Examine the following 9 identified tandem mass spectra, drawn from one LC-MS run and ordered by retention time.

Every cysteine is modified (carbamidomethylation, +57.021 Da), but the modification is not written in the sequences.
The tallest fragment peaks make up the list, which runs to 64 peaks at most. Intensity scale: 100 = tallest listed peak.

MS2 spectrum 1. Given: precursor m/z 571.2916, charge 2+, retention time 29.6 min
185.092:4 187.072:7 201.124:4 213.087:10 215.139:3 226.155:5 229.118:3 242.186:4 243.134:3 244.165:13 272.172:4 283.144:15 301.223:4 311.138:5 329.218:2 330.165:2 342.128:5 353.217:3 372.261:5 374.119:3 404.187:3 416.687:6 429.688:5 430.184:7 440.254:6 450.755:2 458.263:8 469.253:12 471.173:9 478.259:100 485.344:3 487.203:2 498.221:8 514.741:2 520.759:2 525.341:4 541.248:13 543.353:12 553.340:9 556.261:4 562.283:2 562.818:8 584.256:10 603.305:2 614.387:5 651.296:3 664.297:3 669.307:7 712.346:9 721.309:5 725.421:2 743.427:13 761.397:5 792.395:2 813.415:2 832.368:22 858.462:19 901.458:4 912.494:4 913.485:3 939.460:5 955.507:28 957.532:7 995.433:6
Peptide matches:
#1 GQ[Deamidated]PDEELKPK (99%)
Monoisotopic mass: 1140.5663 Da | Bonds covered: 7 of 9 | Measured neutral mass: 1140.569 Da
Peak labels:
185.092 4 internal PD-CO
187.072 7 b2+
201.124 4 none
213.087 10 internal PD
215.139 3 internal EL-CO
226.155 5 y2-H2O+
229.118 3 none
242.186 4 internal LK
243.134 3 internal EL
244.165 13 y2+
272.172 4 none
283.144 15 none
301.223 4 none
311.138 5 none
329.218 2 none
330.165 2 none
342.128 5 internal Q[Deamidated]PD
353.217 3 none
372.261 5 y3+
374.119 3 internal DEE
404.187 3 none
416.687 6 none
429.688 5 none
430.184 7 none
440.254 6 none
450.755 2 none
458.263 8 none
469.253 12 y8-H2O++
471.173 9 internal Q[Deamidated]PDE
478.259 100 y8++
485.344 3 y4+
487.203 2 internal DEEL
498.221 8 none
514.741 2 none
520.759 2 none
525.341 4 none
541.248 13 none
543.353 12 none
553.340 9 none
556.261 4 none
562.283 2 precursor-H2O++
562.818 8 none
584.256 10 internal PDEEL
603.305 2 none
614.387 5 y5+
651.296 3 none
664.297 3 none
669.307 7 none
712.346 9 internal PDEELK
721.309 5 none
725.421 2 y6-H2O+
743.427 13 y6+
761.397 5 none
792.395 2 none
813.415 2 none
832.368 22 none
858.462 19 y7+
901.458 4 none
912.494 4 none
913.485 3 none
939.460 5 none
955.507 28 y8+
957.532 7 none
995.433 6 none

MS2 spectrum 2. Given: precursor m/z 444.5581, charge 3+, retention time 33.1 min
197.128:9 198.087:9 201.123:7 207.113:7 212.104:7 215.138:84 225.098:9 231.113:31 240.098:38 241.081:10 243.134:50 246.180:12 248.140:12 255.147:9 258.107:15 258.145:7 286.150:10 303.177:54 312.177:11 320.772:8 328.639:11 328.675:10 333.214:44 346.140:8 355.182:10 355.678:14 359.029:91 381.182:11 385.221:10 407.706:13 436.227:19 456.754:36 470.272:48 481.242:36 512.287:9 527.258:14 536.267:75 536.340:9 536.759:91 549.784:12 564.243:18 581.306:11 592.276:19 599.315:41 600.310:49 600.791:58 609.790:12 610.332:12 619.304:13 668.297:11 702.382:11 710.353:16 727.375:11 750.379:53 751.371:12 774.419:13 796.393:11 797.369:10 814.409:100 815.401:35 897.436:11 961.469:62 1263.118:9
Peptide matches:
#1 IEQFSQEHSVK (99%)
Monoisotopic mass: 1330.6517 Da | Bonds covered: 9 of 10 | Measured neutral mass: 1330.652 Da
Peak labels:
197.128 9 none
198.087 9 none
201.123 7 none
207.113 7 none
212.104 7 none
215.138 84 a2+
225.098 9 internal HS
231.113 31 none
240.098 38 internal EQ-H2O
241.081 10 none
243.134 50 b2+
246.180 12 y2+
248.140 12 none
255.147 9 none
258.107 15 internal EQ
258.145 7 none
286.150 10 none
303.177 54 none
312.177 11 none
320.772 8 none
328.639 11 none
328.675 10 none
333.214 44 y3+
346.140 8 none
355.182 10 y6-H2O++
355.678 14 y6-NH3++
359.029 91 none
381.182 11 none
385.221 10 none
407.706 13 y7++
436.227 19 none
456.754 36 none
470.272 48 y4+
481.242 36 y8++
512.287 9 none
527.258 14 none
536.267 75 y9-H2O++
536.340 9 none
536.759 91 y9-NH3++
549.784 12 none
564.243 18 none
581.306 11 y5-H2O+
592.276 19 none
599.315 41 y5+
600.310 49 none
600.791 58 y10-H2O++
609.790 12 y10++
610.332 12 none
619.304 13 none
668.297 11 none
702.382 11 none
710.353 16 y6-NH3+
727.375 11 y6+
750.379 53 none
751.371 12 none
774.419 13 none
796.393 11 y7-H2O+
797.369 10 y7-NH3+
814.409 100 y7+
815.401 35 none
897.436 11 none
961.469 62 y8+
1263.118 9 none

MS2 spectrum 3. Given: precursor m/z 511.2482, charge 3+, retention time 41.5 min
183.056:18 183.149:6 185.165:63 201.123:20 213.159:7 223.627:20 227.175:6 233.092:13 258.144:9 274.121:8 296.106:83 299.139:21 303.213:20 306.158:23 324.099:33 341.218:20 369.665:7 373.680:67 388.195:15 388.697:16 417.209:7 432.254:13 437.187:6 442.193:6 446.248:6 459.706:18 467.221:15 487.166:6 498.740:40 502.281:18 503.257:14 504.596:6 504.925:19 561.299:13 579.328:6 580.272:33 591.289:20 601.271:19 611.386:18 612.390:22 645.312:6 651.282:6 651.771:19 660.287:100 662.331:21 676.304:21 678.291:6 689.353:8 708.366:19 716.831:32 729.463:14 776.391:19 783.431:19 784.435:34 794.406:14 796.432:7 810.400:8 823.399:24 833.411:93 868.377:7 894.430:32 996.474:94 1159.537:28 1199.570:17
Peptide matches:
#1 VLCYYGSQEERK (99%)
Monoisotopic mass: 1530.7137 Da | Bonds covered: 10 of 11 | Measured neutral mass: 1530.723 Da
Peak labels:
183.056 18 none
183.149 6 none
185.165 63 a2+
201.123 20 none
213.159 7 b2+
223.627 20 none
227.175 6 none
233.092 13 none
258.144 9 none
274.121 8 internal LC
296.106 83 internal CY-CO
299.139 21 none
303.213 20 y2+
306.158 23 none
324.099 33 internal CY
341.218 20 none
369.665 7 none
373.680 67 none
388.195 15 none
388.697 16 y6++
417.209 7 y7++
432.254 13 y3+
437.187 6 internal LCY
442.193 6 none
446.248 6 none
459.706 18 none
467.221 15 none
487.166 6 internal CYY
498.740 40 y8++
502.281 18 none
503.257 14 none
504.596 6 none
504.925 19 none
561.299 13 y4+
579.328 6 none
580.272 33 y9++
591.289 20 none
601.271 19 none
611.386 18 none
612.390 22 none
645.312 6 none
651.282 6 y10-H2O++
651.771 19 y10-NH3++
660.287 100 y10++
662.331 21 none
676.304 21 none
678.291 6 none
689.353 8 y5+
708.366 19 none
716.831 32 y11++
729.463 14 none
776.391 19 y6+
783.431 19 none
784.435 34 none
794.406 14 none
796.432 7 none
810.400 8 none
823.399 24 none
833.411 93 y7+
868.377 7 none
894.430 32 none
996.474 94 y8+
1159.537 28 y9+
1199.570 17 none

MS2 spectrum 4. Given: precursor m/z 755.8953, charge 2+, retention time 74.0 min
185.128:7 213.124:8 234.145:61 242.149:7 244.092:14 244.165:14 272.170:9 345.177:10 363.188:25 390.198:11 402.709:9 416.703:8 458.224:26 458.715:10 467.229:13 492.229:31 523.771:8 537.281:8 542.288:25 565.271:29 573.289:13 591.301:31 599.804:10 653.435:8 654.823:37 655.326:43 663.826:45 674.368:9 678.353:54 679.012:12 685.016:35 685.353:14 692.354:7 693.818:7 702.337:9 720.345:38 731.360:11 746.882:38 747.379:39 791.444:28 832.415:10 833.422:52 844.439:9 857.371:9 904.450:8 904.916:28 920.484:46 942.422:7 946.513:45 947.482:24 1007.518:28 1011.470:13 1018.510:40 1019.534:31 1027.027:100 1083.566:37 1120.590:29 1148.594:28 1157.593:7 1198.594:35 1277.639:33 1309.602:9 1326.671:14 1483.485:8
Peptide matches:
#1 AIQDHLLEVEQ[Deamidated]SK (99%)
Monoisotopic mass: 1509.7675 Da | Bonds covered: 10 of 12 | Measured neutral mass: 1509.776 Da
Peak labels:
185.128 7 b2+
213.124 8 none
234.145 61 y2+
242.149 7 internal IQ
244.092 14 internal QD
244.165 14 none
272.170 9 none
345.177 10 y3-H2O+
363.188 25 y3+
390.198 11 none
402.709 9 none
416.703 8 none
458.224 26 none
458.715 10 none
467.229 13 none
492.229 31 y4+
523.771 8 none
537.281 8 a5+
542.288 25 y9++
565.271 29 b5+
573.289 13 y5-H2O+
591.301 31 y5+
599.804 10 y10++
653.435 8 none
654.823 37 y11-H2O++
655.326 43 y11-NH3++
663.826 45 y11++
674.368 9 none
678.353 54 b6+
679.012 12 none
685.016 35 none
685.353 14 none
692.354 7 none
693.818 7 none
702.337 9 y6-H2O+
720.345 38 y6+
731.360 11 none
746.882 38 precursor-H2O++
747.379 39 precursor-NH3++
791.444 28 b7+
832.415 10 none
833.422 52 y7+
844.439 9 none
857.371 9 none
904.450 8 none
904.916 28 none
920.484 46 b8+
942.422 7 none
946.513 45 y8+
947.482 24 none
1007.518 28 none
1011.470 13 none
1018.510 40 none
1019.534 31 b9+
1027.027 100 none
1083.566 37 y9+
1120.590 29 none
1148.594 28 b10+
1157.593 7 none
1198.594 35 y10+
1277.639 33 b11+
1309.602 9 y11-NH3+
1326.671 14 y11+
1483.485 8 none

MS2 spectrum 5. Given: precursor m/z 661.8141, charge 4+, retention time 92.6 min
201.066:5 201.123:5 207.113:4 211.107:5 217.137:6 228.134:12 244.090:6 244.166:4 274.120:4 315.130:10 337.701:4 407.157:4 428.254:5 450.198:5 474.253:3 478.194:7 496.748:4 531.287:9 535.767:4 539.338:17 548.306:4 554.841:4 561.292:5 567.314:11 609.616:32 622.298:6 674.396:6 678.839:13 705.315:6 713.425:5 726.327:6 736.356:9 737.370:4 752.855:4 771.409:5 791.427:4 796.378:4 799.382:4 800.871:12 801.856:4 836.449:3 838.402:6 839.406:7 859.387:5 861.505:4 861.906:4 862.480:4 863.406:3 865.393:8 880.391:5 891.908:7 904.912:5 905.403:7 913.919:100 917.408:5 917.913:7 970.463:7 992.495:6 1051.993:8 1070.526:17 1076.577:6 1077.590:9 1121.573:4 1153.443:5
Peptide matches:
#1 VQADQYIPEEDIHGEMDTIERR (90%)
Monoisotopic mass: 2643.2235 Da | Bonds covered: 10 of 21 | Measured neutral mass: 2643.227 Da
Peak labels:
201.066 5 none
201.123 5 none
207.113 4 none
211.107 5 b2-NH3+
217.137 6 none
228.134 12 b2+
244.090 6 internal DQ
244.166 4 none
274.120 4 none
315.130 10 internal QAD
337.701 4 y5++
407.157 4 internal DQY
428.254 5 none
450.198 5 none
474.253 3 none
478.194 7 internal ADQY
496.748 4 none
531.287 9 none
535.767 4 none
539.338 17 none
548.306 4 none
554.841 4 none
561.292 5 none
567.314 11 none
609.616 32 y15+++
622.298 6 y10++
674.396 6 y5+
678.839 13 y11++
705.315 6 b6+
713.425 5 none
726.327 6 none
736.356 9 y12++
737.370 4 none
752.855 4 none
771.409 5 y6-H2O+
791.427 4 none
796.378 4 none
799.382 4 none
800.871 12 y13++
801.856 4 none
836.449 3 none
838.402 6 none
839.406 7 none
859.387 5 none
861.505 4 none
861.906 4 none
862.480 4 none
863.406 3 none
865.393 8 y14++
880.391 5 none
891.908 7 none
904.912 5 y15-H2O++
905.403 7 y15-NH3++
913.919 100 y15++
917.408 5 none
917.913 7 none
970.463 7 y16++
992.495 6 none
1051.993 8 y17++
1070.526 17 none
1076.577 6 none
1077.590 9 none
1121.573 4 none
1153.443 5 none

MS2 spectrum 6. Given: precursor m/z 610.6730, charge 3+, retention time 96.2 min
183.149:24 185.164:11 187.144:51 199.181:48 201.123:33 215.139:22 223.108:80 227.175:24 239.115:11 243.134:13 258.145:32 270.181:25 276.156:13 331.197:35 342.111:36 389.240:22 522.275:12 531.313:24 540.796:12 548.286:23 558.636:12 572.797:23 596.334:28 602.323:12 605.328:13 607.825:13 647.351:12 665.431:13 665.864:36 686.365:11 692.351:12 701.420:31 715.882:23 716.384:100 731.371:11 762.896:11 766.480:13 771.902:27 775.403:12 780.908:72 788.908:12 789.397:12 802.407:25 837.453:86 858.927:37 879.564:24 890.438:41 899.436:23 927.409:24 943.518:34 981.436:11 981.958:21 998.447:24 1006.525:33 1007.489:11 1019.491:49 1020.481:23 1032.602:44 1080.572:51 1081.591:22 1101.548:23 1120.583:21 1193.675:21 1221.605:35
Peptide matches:
#1 [Carbamyl]-LLETHIHNQGLAAIEK (99%)
Monoisotopic mass: 1828.9795 Da | Bonds covered: 11 of 15 | Measured neutral mass: 1828.997 Da
Peak labels:
183.149 24 none
185.164 11 none
187.144 51 none
199.181 48 none
201.123 33 none
215.139 22 none
223.108 80 none
227.175 24 none
239.115 11 none
243.134 13 none
258.145 32 y2-H2O+
270.181 25 b2+
276.156 13 y2+
331.197 35 none
342.111 36 none
389.240 22 y3+
522.275 12 none
531.313 24 y5+
540.796 12 y10++
548.286 23 none
558.636 12 y15+++
572.797 23 none
596.334 28 none
602.323 12 none
605.328 13 none
607.825 13 none
647.351 12 none
665.431 13 none
665.864 36 y12++
686.365 11 none
692.351 12 none
701.420 31 y7+
715.882 23 none
716.384 100 y13++
731.371 11 none
762.896 11 none
766.480 13 none
771.902 27 y14-H2O++
775.403 12 none
780.908 72 y14++
788.908 12 none
789.397 12 none
802.407 25 none
837.453 86 y15++
858.927 37 none
879.564 24 none
890.438 41 none
899.436 23 none
927.409 24 none
943.518 34 y9+
981.436 11 none
981.958 21 none
998.447 24 none
1006.525 33 none
1007.489 11 none
1019.491 49 none
1020.481 23 none
1032.602 44 none
1080.572 51 y10+
1081.591 22 none
1101.548 23 none
1120.583 21 none
1193.675 21 y11+
1221.605 35 none

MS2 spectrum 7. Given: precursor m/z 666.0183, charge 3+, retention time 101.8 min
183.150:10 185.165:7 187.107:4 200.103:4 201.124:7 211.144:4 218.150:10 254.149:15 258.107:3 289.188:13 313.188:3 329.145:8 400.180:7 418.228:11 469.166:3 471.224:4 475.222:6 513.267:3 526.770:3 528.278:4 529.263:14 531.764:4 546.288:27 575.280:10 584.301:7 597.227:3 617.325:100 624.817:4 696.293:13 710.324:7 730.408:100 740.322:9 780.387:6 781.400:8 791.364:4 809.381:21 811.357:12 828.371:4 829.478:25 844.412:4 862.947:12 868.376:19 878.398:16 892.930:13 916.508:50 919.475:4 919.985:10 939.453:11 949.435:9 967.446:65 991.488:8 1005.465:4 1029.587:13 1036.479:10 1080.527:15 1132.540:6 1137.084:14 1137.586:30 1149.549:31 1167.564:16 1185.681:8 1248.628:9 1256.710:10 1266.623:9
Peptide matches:
#1 GTLSDEHAGVISVLAQQ[Deamidated]AAK (98%)
Monoisotopic mass: 1995.0273 Da | Bonds covered: 14 of 19 | Measured neutral mass: 1995.033 Da
Peak labels:
183.150 10 none
185.165 7 none
187.107 4 internal SV
200.103 4 internal AQ
201.124 7 y2-NH3+
211.144 4 none
218.150 10 y2+
254.149 15 b3-H2O+
258.107 3 internal QQ[Deamidated]
289.188 13 y3+
313.188 3 internal LAQ
329.145 8 internal AQQ[Deamidated]
400.180 7 internal AQQ[Deamidated]A
418.228 11 y4+
469.166 3 internal SDEH
471.224 4 none
475.222 6 b10-H2O++
513.267 3 none
526.770 3 none
528.278 4 none
529.263 14 y5-NH3+
531.764 4 b11-H2O++
546.288 27 y5+
575.280 10 b12-H2O++
584.301 7 none
597.227 3 none
617.325 100 y6+
624.817 4 b13-H2O++
696.293 13 none
710.324 7 none
730.408 100 y7+
740.322 9 b7+
780.387 6 none
781.400 8 b16-NH3++
791.364 4 none
809.381 21 none
811.357 12 b8+
828.371 4 none
829.478 25 y8+
844.412 4 none
862.947 12 y17++
868.376 19 b9+
878.398 16 none
892.930 13 none
916.508 50 y9+
919.475 4 y18++
919.985 10 none
939.453 11 a10+
949.435 9 b10-H2O+
967.446 65 b10+
991.488 8 none
1005.465 4 none
1029.587 13 y10+
1036.479 10 none
1080.527 15 b11+
1132.540 6 none
1137.084 14 none
1137.586 30 none
1149.549 31 b12-H2O+
1167.564 16 b12+
1185.681 8 y12+
1248.628 9 b13-H2O+
1256.710 10 y13+
1266.623 9 b13+

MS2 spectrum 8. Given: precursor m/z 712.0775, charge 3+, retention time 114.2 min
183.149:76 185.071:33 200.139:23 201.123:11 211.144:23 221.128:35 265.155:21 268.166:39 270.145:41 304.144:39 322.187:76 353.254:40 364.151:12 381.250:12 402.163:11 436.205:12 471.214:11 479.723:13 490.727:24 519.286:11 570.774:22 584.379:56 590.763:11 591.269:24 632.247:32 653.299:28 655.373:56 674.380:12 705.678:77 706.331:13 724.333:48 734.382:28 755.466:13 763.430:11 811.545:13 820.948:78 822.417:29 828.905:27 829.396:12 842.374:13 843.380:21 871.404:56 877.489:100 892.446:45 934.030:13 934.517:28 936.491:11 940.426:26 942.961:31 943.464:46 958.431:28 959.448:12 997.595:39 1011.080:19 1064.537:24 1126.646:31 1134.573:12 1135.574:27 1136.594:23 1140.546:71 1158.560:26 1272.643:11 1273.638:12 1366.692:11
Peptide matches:
#1 IGPILDTNALQ[Deamidated]GEVKPVLQK (85%)
#2 something else (15%)
Monoisotopic mass: 2133.2045 Da | Bonds covered: 10 of 19 | Measured neutral mass: 2133.211 Da
Peak labels:
183.149 76 none
185.071 33 none
200.139 23 none
201.123 11 none
211.144 23 none
221.128 35 none
265.155 21 none
268.166 39 b3+
270.145 41 none
304.144 39 none
322.187 76 none
353.254 40 a4+
364.151 12 none
381.250 12 b4+
402.163 11 internal DTNA
436.205 12 none
471.214 11 none
479.723 13 none
490.727 24 none
519.286 11 none
570.774 22 none
584.379 56 y5+
590.763 11 none
591.269 24 none
632.247 32 none
653.299 28 none
655.373 56 y18+++
674.380 12 y19+++
705.678 77 none
706.331 13 none
724.333 48 none
734.382 28 none
755.466 13 none
763.430 11 y14++
811.545 13 y7+
820.948 78 y15++
822.417 29 none
828.905 27 none
829.396 12 none
842.374 13 none
843.380 21 none
871.404 56 none
877.489 100 y16++
892.446 45 none
934.030 13 y17++
934.517 28 none
936.491 11 none
940.426 26 none
942.961 31 none
943.464 46 none
958.431 28 none
959.448 12 none
997.595 39 y9+
1011.080 19 y19++
1064.537 24 none
1126.646 31 y10+
1134.573 12 none
1135.574 27 none
1136.594 23 none
1140.546 71 none
1158.560 26 none
1272.643 11 none
1273.638 12 none
1366.692 11 none

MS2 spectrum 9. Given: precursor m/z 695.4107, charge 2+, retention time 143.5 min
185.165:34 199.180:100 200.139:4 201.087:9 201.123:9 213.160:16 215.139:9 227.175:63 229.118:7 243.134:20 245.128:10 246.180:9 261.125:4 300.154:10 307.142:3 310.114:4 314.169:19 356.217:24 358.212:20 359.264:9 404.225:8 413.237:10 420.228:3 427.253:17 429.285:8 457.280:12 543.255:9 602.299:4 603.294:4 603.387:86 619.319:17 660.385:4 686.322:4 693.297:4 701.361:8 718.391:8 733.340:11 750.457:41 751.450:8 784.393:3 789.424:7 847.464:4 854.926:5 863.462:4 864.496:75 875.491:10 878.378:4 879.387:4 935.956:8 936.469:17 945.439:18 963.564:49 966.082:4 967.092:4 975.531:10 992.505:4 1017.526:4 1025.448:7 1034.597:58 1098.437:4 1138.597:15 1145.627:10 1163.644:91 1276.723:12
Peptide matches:
#1 ILQ[Deamidated]AVNFPFLVK (99%)
Monoisotopic mass: 1388.8068 Da | Bonds covered: 9 of 11 | Measured neutral mass: 1388.807 Da
Peak labels:
185.165 34 internal LV-CO
199.180 100 a2+
200.139 4 none
201.087 9 internal Q[Deamidated]A
201.123 9 none
213.160 16 internal LV
215.139 9 internal LQ[Deamidated]-CO
227.175 63 b2+
229.118 7 none
243.134 20 internal LQ[Deamidated]
245.128 10 internal FP
246.180 9 y2+
261.125 4 none
300.154 10 internal Q[Deamidated]AV
307.142 3 none
310.114 4 none
314.169 19 internal LQ[Deamidated]A
356.217 24 b3+
358.212 20 internal PFL
359.264 9 y3+
404.225 8 none
413.237 10 internal LQ[Deamidated]AV
420.228 3 none
427.253 17 b4+
429.285 8 none
457.280 12 internal PFLV
543.255 9 none
602.299 4 none
603.294 4 none
603.387 86 y5+
619.319 17 none
660.385 4 none
686.322 4 none
693.297 4 none
701.361 8 none
718.391 8 none
733.340 11 none
750.457 41 y6+
751.450 8 none
784.393 3 none
789.424 7 none
847.464 4 y7-NH3+
854.926 5 none
863.462 4 none
864.496 75 y7+
875.491 10 none
878.378 4 none
879.387 4 none
935.956 8 none
936.469 17 none
945.439 18 none
963.564 49 y8+
966.082 4 none
967.092 4 none
975.531 10 none
992.505 4 none
1017.526 4 none
1025.448 7 none
1034.597 58 y9+
1098.437 4 none
1138.597 15 none
1145.627 10 none
1163.644 91 y10+
1276.723 12 y11+

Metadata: Sample: Homo sapiens. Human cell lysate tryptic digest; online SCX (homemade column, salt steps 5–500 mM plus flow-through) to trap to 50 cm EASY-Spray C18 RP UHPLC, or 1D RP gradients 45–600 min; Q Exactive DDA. Sample details: run type: fraction series; material: cell lysate tryptic digest; method: 2D SCX-RP UHPLC-MS/MS, long gradients; fraction: SCX 50 mM salt step. The protein sample was treated with trypsin for digestion. Fragmentation used: HCD.